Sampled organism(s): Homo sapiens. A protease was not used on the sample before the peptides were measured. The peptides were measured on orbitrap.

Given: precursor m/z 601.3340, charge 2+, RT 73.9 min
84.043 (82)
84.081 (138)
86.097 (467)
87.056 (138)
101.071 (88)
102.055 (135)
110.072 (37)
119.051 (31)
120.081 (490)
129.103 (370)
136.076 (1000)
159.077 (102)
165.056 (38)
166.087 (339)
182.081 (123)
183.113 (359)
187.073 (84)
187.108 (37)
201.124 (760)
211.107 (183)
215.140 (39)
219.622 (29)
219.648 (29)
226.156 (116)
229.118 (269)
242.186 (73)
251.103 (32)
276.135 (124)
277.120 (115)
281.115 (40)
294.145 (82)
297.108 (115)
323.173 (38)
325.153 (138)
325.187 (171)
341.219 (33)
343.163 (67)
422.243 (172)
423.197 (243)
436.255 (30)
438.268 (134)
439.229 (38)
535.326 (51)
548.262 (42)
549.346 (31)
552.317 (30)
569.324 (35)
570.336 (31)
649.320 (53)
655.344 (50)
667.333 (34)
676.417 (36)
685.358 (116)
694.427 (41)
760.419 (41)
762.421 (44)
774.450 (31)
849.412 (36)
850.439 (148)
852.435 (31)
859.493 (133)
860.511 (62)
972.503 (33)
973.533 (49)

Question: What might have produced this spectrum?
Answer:
  EVNPNLIKQF (prob. 0.99)

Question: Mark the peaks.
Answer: 84.043 -> imm. E-18, 84.081 -> imm. K-17, 86.097 -> imm. L/I, 87.056 -> imm. N, 101.071 -> imm. Q, 102.055 -> a1, 120.081 -> imm. F, 166.087 -> y1, 201.124 -> a2, 211.107 -> b2-18, 229.118 -> b2, 242.186 -> internal IK, 276.135 -> y2-18, 277.120 -> y2-17, 294.145 -> y2, 325.153 -> b3-18, 325.187 -> internal PNL, 341.219 -> internal NLI, 343.163 -> b3, 422.243 -> y3, 438.268 -> internal PNLI, 439.229 -> internal NPNL, 535.326 -> y4, 649.320 -> b6-18, 667.333 -> b6, 694.427 -> internal PNLIKQ, 762.421 -> b7-18, 859.493 -> y7, 973.533 -> y8

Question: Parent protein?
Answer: CTP synthase 2 (CTPS2, Q9NRF8), residues 483 to 492.

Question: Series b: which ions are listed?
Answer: b2, b3 and b6.

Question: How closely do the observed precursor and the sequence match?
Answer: Compared with the calculated m/z (601.3324), the error amounts to +2.6 ppm.

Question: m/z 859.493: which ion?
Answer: m/z 859.493: y7, the last 7 residues (PNLIKQF), charge 1+.